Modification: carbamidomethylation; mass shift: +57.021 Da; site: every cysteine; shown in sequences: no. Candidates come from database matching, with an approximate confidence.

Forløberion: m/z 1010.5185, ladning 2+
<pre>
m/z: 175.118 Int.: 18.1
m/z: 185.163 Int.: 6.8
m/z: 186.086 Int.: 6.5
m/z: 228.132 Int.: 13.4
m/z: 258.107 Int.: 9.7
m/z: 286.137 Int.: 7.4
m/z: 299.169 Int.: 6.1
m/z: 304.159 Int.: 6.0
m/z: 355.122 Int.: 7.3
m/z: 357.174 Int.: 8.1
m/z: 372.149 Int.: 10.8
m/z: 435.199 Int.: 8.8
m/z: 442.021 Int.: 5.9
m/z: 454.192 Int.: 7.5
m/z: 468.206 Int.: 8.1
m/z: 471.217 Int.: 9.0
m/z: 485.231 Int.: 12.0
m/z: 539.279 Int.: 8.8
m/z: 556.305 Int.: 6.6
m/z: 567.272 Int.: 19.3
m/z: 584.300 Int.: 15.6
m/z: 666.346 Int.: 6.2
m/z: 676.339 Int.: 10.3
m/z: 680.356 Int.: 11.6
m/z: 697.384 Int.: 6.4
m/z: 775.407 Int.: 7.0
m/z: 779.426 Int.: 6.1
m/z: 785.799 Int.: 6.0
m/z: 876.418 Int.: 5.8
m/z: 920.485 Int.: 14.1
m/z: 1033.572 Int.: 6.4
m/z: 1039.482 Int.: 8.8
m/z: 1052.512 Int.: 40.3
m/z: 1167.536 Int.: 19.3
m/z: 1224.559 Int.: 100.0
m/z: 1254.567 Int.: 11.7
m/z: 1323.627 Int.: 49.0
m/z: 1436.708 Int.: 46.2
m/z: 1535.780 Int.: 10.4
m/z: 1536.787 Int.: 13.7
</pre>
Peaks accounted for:
175.12	y1
304.16	y2
676.34	y5
775.41	y6
1052.51	y9
1167.54	y10
1224.56	y11
1323.63	y12
1436.71	y13
1535.78	y14
228.13	b2
299.17	b3
485.23	b5
584.30	b6
697.38	b7
468.21	b5-NH3
567.27	b6-NH3
680.36	b7-NH3
779.43	b8-NH3
556.31	a6
186.09	int(NA)
258.11	int(AGE)
286.14	int(GEV)
357.17	int(AGEV)
372.15	int(NAGE)
1536.79	y14 iso1
Sequences that fit: {"LNAGEVLVGDGGYVMQLER": "uncertain", "LNAGEVIVGDGGYVMQLER": "outside chance"}

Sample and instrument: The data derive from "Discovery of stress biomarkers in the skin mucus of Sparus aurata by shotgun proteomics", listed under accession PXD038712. The sample analysed here came from Sparus aurata. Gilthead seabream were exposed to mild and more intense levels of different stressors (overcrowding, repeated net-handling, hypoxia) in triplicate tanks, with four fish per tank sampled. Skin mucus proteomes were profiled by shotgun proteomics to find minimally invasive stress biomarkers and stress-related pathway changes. Digested with trypsin. Which instrument? Q Exactive.